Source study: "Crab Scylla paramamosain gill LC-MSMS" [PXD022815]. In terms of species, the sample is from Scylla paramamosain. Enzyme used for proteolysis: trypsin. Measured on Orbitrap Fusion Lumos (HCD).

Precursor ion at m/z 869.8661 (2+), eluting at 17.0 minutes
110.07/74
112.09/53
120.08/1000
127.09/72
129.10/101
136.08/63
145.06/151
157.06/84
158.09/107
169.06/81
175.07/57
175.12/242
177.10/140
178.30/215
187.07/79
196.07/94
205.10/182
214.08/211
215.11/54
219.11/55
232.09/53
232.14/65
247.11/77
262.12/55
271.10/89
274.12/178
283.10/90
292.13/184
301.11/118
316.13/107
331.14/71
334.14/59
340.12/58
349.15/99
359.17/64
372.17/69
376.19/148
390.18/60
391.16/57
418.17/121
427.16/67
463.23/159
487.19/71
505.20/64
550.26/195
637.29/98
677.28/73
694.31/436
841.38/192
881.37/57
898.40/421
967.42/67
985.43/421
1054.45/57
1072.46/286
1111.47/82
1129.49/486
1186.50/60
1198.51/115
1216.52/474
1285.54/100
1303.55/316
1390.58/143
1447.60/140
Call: SGFGSSSGSSGFGSSSGSGR, high
Modified residues: none | Molecular formula: C68H103N23O31 | Matched intensity: 81% | Order not fixed by the main ion series: S1-G2, G17-S18
Fragment ions:
110.07/74 [?]
112.09/53 [R-NH3 immonium]
120.08/1000 [F immonium]
127.09/72 [?]
129.10/101 [?]
136.08/63 [?]
145.06/151 [b(2)]
157.06/84 [internal SS-H2O]
158.09/107 [y(1)-NH3]
169.06/81 [?]
175.07/57 [internal SS]
175.12/242 [y(1)]
177.10/140 [internal GF-CO]
178.30/215 [?]
187.07/79 [?]
196.07/94 [?]
205.10/182 [internal GF]
214.08/211 [internal GSS-H2O]
215.11/54 [y(2)-NH3]
219.11/55 [?]
232.09/53 [internal GSS]
232.14/65 [y(2)]
247.11/77 [?]
262.12/55 [internal GFG]
271.10/89 [?]
274.12/178 [b(3)-H2O]
283.10/90 [?]
292.13/184 [b(3)]
301.11/118 [?]
316.13/107 [?]
331.14/71 [b(4)-H2O]
334.14/59 [?]
340.12/58 [?]
349.15/99 [b(4)]
359.17/64 [y(4)-NH3]
372.17/69 [?]
376.19/148 [y(4)]
390.18/60 [?]
391.16/57 [?]
418.17/121 [b(5)-H2O]
427.16/67 [?]
463.23/159 [y(5)]
487.19/71 [?]
505.20/64 [b(6)-H2O]
550.26/195 [y(6)]
637.29/98 [y(7)]
677.28/73 [y(8)-NH3]
694.31/436 [y(8)]
841.38/192 [y(9)]
881.37/57 [y(10)-NH3]
898.40/421 [y(10)]
967.42/67 [y(11)-H2O]
985.43/421 [y(11)]
1054.45/57 [y(12)-H2O]
1072.46/286 [y(12)]
1111.47/82 [y(13)-H2O]
1129.49/486 [y(13)]
1186.50/60 [?]
1198.51/115 [y(14)-H2O]
1216.52/474 [y(14)]
1285.54/100 [y(15)-H2O]
1303.55/316 [y(15)]
1390.58/143 [y(16)]
1447.60/140 [y(17)]